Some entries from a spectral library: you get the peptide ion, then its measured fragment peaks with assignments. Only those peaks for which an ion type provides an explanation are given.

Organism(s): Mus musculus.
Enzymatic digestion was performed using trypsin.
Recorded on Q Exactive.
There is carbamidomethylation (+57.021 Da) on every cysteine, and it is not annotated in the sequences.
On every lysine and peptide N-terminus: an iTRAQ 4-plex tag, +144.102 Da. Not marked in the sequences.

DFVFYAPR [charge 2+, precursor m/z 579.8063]
112.087 ... 36 = R-17 immonium; 120.081 ... 95 = F immonium; 136.076 ... 124 = Y immonium; 141.102 ... 11 = internal AP-28; 145.109 ... 53 = tag ion
157.109 ... 18 = y1-18; 158.093 ... 82 = y1-17; 169.097 ... 19 = internal AP; 175.119 ... 225 = y1; 219.149 ... 47 = internal FV-28
235.108 ... 32 = internal YA; 247.144 ... 92 = internal FV; 254.161 ... 18 = y2-18; 255.145 ... 688 = y2-17; 260.136 ... 659 = b1
272.172 ... 241 = y2; 283.144 ... 59 = internal FY-28; 311.139 ... 77 = internal FY; 326.182 ... 179 = y3-17; 343.209 ... 136 = y3
379.210 ... 137 = a2; 382.176 ... 48 = internal FYA; 394.213 ... 60 = internal FVF; 407.205 ... 424 = b2; 410.207 ... 52 = internal VFY
478.279 ... 202 = a3; 481.245 ... 27 = internal VFYA; 488.264 ... 17 = b3-18; 489.246 ... 17 = y4-17; 506.273 ... 754 = b3
557.274 ... 14 = internal FVFY; 625.348 ... 83 = a4; 636.315 ... 28 = y5-17; 653.342 ... 1000 = b4; 752.410 ... 348 = y6
788.411 ... 48 = a5; 816.407 ... 77 = b5; 887.443 ... 23 = b6; 899.478 ... 673 = y7
Match probability: 0.99

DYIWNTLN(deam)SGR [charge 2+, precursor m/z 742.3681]
112.087 ... 18 = R-17 immonium; 136.076 ... 35 = Y immonium; 145.109 ... 100 = tag ion; 158.092 ... 79 = y1-17; 159.092 ... 30 = W immonium
175.119 ... 191 = y1; 215.114 ... 32 = y2-17; 216.098 ... 20 = internal NT; 232.140 ... 53 = y2; 260.136 ... 336 = b1
301.130 ... 26 = internal WN; 301.161 ... 15 = y3-18; 302.145 ... 44 = y3-17; 319.172 ... 1000 = y3; 384.166 ... 21 = internal WNT-18
395.205 ... 96 = a2; 402.177 ... 17 = internal WNT; 416.188 ... 34 = y4-18; 417.172 ... 68 = y4-17; 423.199 ... 450 = b2
434.199 ... 238 = y4; 508.289 ... 134 = a3; 530.257 ... 18 = y5-17; 536.284 ... 220 = b3; 547.284 ... 34 = y5
648.331 ... 43 = y6; 694.371 ... 25 = a4; 722.366 ... 30 = b4; 733.366 ... 34 = parent-18^2; 745.347 ... 33 = y7-17
762.374 ... 86 = y7; 836.403 ... 37 = b5; 919.439 ... 29 = b6-18; 930.442 ... 14 = y8-18; 931.432 ... 20 = y8-17
948.453 ... 194 = y8; 1061.537 ... 62 = y9; 1224.600 ... 60 = y10
Match probability: 0.99